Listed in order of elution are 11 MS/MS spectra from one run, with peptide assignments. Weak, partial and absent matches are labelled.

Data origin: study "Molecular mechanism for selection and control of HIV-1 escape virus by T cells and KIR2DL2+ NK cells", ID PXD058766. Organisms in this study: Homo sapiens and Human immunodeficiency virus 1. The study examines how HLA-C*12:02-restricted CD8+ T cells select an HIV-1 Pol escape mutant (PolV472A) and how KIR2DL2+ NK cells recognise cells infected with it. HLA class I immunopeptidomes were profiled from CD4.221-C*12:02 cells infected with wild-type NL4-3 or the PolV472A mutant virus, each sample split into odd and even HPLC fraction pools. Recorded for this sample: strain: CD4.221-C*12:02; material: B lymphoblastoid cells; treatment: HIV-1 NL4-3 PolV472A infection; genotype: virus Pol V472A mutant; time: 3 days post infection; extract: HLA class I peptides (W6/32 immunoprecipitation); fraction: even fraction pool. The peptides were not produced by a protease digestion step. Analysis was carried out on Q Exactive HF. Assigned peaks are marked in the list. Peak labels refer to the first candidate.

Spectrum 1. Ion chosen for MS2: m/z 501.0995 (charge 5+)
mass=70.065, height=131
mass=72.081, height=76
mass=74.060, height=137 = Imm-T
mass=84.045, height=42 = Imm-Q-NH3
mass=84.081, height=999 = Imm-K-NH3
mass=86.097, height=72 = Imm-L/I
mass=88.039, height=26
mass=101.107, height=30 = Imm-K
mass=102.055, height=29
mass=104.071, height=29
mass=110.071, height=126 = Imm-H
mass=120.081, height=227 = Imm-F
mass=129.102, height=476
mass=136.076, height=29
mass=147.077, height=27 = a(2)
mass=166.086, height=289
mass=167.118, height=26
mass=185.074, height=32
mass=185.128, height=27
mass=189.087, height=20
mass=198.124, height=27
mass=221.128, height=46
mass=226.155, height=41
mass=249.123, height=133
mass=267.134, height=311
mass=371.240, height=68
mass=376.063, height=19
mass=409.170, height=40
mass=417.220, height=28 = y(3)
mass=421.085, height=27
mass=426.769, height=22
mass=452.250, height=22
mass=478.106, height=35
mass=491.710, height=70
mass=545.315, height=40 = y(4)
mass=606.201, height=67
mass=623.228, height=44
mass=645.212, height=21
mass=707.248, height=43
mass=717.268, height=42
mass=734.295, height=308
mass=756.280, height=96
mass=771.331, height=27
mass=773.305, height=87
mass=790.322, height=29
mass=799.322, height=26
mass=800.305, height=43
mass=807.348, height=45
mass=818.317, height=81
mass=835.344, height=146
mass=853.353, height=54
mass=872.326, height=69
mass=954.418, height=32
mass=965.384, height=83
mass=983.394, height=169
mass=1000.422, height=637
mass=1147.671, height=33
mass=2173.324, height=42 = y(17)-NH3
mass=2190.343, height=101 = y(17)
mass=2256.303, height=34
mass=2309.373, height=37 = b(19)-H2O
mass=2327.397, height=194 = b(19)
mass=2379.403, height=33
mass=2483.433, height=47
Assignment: SSHKTFRIKRFLAKKQKQNR
Assignment confidence: 60%

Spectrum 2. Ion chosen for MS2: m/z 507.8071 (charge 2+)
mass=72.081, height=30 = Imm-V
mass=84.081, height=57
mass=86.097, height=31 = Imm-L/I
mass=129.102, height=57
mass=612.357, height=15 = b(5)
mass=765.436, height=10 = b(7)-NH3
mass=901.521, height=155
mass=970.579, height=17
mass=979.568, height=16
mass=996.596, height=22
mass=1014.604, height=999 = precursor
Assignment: VARREIGTL
Assignment confidence: 60%

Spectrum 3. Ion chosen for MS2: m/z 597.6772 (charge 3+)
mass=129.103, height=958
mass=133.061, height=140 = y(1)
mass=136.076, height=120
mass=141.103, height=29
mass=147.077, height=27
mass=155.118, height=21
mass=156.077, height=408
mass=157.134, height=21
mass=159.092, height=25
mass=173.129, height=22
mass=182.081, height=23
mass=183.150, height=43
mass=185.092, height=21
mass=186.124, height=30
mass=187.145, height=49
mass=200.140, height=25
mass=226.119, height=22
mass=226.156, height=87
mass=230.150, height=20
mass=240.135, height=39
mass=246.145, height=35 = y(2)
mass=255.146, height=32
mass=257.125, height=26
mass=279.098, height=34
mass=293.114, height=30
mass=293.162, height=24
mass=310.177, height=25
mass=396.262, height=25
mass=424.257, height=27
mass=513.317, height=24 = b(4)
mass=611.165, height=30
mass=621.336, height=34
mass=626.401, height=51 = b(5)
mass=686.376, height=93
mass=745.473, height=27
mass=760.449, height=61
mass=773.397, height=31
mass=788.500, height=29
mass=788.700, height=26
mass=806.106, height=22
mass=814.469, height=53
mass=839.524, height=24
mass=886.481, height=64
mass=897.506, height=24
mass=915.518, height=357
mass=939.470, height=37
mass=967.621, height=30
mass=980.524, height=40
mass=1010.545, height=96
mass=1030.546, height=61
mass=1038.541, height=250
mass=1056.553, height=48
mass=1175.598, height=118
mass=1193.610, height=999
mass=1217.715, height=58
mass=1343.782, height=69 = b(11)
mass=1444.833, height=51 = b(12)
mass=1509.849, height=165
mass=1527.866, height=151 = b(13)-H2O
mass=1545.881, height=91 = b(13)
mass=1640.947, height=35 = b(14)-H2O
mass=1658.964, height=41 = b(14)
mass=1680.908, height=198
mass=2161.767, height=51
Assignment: RKEVIFSKQLNTTIN
Assignment confidence: 90%
Modified residues: none
Monoisotopic mass: 1790.0050 Da
Error: +2.6 ppm
Share of listed intensity explained: 12%
From protein: Myb/SANT-like DNA-binding domain-containing protein 4 (MSANTD4, Q8NCY6)

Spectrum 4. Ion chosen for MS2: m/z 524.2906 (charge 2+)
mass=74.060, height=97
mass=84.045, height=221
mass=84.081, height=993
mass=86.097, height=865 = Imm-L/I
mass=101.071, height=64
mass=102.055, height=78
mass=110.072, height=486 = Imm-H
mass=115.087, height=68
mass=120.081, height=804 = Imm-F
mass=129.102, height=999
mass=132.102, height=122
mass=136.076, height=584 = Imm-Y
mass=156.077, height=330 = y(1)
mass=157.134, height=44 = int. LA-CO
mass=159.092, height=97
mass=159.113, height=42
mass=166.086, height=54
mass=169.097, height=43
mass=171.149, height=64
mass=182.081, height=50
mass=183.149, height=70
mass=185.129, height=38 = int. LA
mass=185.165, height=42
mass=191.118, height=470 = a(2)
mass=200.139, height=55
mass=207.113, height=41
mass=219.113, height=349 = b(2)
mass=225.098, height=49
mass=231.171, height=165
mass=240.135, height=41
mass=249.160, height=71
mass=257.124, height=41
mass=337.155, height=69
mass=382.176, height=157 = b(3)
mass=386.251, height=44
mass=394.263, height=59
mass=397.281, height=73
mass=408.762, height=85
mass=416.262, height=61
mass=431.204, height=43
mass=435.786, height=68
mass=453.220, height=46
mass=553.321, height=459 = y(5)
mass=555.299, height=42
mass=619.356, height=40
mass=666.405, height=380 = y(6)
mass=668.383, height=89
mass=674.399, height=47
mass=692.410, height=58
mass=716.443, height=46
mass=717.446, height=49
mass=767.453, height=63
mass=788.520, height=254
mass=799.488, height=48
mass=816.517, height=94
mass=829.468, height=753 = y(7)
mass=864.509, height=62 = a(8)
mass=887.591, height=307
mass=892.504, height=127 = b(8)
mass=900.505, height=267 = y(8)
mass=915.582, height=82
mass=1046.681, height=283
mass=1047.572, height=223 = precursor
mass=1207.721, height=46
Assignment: FAYLGRLAH
Assignment confidence: 99%
Modified residues: none
Monoisotopic mass: 1046.5661 Da
Error: +0.5 ppm
Share of listed intensity explained: 53%
From protein: Large ribosomal subunit protein uL13 (RPL13A, P40429)

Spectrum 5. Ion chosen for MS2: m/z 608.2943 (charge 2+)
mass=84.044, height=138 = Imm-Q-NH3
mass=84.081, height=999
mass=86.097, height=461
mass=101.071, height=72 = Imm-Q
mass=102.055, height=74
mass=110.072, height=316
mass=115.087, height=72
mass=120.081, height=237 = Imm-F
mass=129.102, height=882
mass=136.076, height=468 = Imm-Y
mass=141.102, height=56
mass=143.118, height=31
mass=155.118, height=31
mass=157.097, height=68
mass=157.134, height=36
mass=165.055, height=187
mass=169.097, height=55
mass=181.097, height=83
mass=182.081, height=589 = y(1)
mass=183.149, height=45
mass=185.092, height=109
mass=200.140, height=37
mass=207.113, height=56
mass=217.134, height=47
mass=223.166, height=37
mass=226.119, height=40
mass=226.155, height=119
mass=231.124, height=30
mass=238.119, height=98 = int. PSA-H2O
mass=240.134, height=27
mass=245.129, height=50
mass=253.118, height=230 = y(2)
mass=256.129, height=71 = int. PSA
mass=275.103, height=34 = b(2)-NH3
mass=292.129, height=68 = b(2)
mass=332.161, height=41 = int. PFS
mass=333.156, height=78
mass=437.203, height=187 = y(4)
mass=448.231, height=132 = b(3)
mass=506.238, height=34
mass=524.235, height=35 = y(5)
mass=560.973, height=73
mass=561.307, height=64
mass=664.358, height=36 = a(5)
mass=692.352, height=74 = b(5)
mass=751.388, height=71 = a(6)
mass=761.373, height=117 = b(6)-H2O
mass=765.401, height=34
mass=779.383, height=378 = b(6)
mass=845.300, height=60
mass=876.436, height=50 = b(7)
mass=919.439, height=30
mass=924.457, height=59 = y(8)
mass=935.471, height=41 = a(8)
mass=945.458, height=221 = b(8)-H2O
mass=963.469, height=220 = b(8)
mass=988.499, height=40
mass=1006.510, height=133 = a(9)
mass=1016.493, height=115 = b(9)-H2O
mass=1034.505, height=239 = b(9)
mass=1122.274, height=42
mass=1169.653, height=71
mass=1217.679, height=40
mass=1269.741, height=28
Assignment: YQRPFSPSAY
Assignment confidence: 99%
Modified residues: none
Monoisotopic mass: 1214.5720 Da
Error: +1.7 ppm
Share of listed intensity explained: 48%
From protein: Sorbin and SH3 domain-containing protein 2 (SORBS2, O94875)

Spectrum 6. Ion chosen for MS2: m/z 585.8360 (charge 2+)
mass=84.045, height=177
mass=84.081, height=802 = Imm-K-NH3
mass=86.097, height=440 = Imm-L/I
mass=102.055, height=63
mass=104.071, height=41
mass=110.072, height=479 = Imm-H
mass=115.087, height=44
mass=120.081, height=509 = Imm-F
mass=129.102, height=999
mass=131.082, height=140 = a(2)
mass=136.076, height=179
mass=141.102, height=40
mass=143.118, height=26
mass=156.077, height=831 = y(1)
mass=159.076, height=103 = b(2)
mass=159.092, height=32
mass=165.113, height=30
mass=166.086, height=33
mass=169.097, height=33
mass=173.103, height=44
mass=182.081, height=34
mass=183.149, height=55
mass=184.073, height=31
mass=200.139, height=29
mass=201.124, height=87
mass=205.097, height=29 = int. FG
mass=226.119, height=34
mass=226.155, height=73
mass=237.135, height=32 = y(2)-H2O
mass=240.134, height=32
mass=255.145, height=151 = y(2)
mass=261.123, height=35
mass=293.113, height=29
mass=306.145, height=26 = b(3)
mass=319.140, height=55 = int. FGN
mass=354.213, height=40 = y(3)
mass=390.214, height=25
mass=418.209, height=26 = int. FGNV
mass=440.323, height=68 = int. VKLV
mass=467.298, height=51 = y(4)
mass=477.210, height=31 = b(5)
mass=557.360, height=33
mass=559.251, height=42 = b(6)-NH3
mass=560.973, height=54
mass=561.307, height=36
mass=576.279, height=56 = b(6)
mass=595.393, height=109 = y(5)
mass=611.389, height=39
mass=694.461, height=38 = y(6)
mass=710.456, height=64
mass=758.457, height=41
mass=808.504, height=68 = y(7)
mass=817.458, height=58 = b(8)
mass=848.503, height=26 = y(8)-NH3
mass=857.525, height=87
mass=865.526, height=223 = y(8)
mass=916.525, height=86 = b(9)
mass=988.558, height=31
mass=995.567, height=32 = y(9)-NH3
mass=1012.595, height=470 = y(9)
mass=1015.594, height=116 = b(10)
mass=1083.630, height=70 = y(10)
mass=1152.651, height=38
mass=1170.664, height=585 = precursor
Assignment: SAFGNVKLVVH
Assignment confidence: 99%
Modified residues: none
Monoisotopic mass: 1169.6557 Da
Error: +1.5 ppm
Share of listed intensity explained: 69%
From protein: Rho-related BTB domain-containing protein 3 (RHOBTB3, O94955)

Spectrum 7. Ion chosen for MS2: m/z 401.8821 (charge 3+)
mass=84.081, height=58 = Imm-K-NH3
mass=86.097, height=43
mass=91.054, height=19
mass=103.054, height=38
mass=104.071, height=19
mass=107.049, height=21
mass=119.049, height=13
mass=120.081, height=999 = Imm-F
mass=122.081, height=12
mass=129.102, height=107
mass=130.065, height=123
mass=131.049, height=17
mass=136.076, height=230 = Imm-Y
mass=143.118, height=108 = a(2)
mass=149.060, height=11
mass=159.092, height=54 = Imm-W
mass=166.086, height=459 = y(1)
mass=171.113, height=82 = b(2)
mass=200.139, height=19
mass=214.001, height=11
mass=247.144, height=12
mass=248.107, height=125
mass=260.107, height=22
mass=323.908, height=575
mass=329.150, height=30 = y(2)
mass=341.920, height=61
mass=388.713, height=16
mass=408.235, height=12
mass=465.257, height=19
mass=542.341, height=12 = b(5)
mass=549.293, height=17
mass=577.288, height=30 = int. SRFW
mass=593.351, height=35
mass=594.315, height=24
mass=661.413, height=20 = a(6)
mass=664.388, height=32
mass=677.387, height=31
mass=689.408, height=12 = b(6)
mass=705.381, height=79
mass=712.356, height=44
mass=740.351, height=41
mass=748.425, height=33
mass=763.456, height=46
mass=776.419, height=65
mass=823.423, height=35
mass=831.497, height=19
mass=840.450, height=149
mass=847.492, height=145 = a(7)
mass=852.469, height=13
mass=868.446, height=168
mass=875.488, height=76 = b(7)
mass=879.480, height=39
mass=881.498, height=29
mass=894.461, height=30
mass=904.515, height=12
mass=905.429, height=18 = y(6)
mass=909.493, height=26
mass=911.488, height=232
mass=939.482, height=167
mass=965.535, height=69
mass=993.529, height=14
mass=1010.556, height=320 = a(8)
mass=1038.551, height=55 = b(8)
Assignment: VAKSRFWYF
Assignment confidence: 99%
Modified residues: none
Monoisotopic mass: 1202.6237 Da
Error: +0.7 ppm
Share of listed intensity explained: 50%
From protein: Large ribosomal subunit protein eL20 (RPL18A, Q02543)

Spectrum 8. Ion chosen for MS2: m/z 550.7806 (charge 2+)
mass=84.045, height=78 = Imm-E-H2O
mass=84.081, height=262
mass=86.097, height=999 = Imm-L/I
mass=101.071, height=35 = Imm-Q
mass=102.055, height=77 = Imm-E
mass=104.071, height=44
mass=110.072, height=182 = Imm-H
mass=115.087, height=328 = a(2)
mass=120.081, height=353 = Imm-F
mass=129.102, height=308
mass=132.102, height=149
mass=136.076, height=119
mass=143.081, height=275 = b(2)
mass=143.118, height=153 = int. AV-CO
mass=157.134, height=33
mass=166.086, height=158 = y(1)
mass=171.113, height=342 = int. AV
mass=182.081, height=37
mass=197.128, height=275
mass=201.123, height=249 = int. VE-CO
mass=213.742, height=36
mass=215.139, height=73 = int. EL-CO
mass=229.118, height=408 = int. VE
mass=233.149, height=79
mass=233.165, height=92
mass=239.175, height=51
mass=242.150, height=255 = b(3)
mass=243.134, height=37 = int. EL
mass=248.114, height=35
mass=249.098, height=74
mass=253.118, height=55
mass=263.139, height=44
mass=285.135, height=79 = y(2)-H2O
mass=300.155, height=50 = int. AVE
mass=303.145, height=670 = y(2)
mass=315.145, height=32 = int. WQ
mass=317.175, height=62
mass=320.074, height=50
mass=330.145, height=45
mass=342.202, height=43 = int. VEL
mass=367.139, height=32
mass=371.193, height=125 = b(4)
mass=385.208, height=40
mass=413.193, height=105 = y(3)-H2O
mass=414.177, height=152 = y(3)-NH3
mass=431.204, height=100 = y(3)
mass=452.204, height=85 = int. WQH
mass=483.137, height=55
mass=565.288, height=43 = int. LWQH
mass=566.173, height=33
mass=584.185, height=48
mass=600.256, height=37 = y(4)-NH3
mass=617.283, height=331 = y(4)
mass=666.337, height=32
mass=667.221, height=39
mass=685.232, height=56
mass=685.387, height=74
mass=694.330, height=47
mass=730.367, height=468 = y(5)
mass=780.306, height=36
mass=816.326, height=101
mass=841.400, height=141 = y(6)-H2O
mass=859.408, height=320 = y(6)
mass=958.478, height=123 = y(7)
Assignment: AAVELWQHF
Assignment confidence: 99%
Modified residues: none
Monoisotopic mass: 1099.5451 Da
Error: +1.4 ppm
Share of listed intensity explained: 74%
From protein: Nesprin-3 (SYNE3, Q6ZMZ3)

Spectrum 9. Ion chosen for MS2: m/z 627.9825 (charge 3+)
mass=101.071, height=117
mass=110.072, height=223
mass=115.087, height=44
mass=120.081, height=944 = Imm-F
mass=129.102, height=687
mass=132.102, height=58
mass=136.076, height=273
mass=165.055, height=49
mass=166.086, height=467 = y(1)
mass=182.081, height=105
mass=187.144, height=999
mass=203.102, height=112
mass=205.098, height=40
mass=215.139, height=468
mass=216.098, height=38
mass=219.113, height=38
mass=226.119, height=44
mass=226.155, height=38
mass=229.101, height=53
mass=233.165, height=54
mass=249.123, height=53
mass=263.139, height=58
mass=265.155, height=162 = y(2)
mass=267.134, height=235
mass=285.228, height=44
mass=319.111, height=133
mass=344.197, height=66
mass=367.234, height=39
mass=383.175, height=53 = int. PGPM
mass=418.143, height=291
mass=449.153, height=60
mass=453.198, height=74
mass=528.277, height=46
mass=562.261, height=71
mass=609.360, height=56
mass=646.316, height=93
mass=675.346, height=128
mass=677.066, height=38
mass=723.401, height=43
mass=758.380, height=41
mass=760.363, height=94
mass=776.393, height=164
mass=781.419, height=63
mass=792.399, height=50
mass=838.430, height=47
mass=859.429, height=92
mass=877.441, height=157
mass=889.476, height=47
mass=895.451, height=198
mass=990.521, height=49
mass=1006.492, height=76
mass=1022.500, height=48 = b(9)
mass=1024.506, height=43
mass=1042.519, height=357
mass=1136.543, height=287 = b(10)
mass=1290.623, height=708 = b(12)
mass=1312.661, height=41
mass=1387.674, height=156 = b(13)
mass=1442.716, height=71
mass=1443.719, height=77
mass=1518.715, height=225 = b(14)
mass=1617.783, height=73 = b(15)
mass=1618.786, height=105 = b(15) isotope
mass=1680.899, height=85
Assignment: KAFDRAFADNPGPMVVF
Assignment confidence: 90%
Modified residues: none
Monoisotopic mass: 1880.9243 Da
Error: +0.7 ppm
Share of listed intensity explained: 32%
From protein: Integrator complex subunit 11 (INTS11, Q5TA45)

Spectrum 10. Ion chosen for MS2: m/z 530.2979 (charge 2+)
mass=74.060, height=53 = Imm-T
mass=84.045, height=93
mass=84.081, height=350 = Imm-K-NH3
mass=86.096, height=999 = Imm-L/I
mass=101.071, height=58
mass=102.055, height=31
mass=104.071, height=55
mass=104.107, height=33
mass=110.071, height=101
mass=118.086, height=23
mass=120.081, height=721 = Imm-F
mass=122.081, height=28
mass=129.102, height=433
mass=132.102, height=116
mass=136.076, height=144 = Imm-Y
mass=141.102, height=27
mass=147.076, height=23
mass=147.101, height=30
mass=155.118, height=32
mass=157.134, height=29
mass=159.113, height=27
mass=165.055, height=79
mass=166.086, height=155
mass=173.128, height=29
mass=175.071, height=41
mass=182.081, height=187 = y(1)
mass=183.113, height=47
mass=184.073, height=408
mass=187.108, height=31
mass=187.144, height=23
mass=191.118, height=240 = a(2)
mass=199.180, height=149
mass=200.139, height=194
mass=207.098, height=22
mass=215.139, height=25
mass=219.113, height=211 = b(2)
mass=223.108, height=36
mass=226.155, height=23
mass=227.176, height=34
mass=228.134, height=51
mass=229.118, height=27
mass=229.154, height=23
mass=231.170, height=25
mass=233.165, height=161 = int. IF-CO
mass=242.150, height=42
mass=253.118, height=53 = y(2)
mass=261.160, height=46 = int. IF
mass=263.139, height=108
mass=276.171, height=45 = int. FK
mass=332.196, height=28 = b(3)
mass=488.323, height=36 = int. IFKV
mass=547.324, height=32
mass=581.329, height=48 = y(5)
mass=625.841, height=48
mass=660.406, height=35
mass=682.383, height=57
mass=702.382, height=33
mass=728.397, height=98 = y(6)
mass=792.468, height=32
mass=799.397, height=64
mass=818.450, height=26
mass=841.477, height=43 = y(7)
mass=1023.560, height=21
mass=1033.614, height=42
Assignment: FAIFKVTAY
Assignment confidence: 99%
Modified residues: none
Monoisotopic mass: 1058.5801 Da
Error: +1.1 ppm
Share of listed intensity explained: 53%
From protein: Monocarboxylate transporter 10 (SLC16A10, Q8TF71)

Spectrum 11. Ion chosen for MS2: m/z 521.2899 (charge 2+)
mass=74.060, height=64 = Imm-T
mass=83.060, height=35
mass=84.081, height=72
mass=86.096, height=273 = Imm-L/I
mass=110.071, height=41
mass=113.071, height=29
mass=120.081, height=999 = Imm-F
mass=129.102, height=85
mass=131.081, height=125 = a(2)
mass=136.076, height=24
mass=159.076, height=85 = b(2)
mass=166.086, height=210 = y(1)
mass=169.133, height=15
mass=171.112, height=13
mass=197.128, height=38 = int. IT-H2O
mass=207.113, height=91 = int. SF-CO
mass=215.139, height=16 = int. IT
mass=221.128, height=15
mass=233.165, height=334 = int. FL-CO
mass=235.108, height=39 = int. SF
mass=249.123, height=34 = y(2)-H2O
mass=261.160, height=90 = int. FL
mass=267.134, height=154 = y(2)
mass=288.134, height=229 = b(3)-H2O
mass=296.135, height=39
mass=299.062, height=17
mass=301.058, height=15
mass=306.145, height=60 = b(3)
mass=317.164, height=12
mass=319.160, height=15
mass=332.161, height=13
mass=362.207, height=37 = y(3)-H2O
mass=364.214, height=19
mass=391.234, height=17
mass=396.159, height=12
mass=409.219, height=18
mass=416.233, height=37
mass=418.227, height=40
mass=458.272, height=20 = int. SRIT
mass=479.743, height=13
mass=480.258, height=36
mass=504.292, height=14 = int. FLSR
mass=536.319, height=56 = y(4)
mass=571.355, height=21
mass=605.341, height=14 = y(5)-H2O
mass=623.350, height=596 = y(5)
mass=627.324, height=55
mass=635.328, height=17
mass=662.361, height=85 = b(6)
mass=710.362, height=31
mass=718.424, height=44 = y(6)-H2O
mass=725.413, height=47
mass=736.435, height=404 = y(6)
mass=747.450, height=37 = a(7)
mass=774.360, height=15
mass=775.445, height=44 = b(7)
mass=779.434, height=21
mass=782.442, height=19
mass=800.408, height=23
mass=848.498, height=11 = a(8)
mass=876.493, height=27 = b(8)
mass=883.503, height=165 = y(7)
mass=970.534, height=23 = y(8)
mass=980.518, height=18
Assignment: ASFLSRITF
Assignment confidence: 99%
Modified residues: none
Monoisotopic mass: 1040.5655 Da
Error: -0.2 ppm
Share of listed intensity explained: 83%
From protein: Multidrug resistance-associated protein 1 (ABCC1, P33527)
Further peaks fit a co-eluting peptide: SAHLAFM[Oxidation]TF, 2+, precursor 520.75. Ions: b(3) 296.135, b(4) 409.219, b(5) 480.258, b(6) 627.324, b(7) 774.360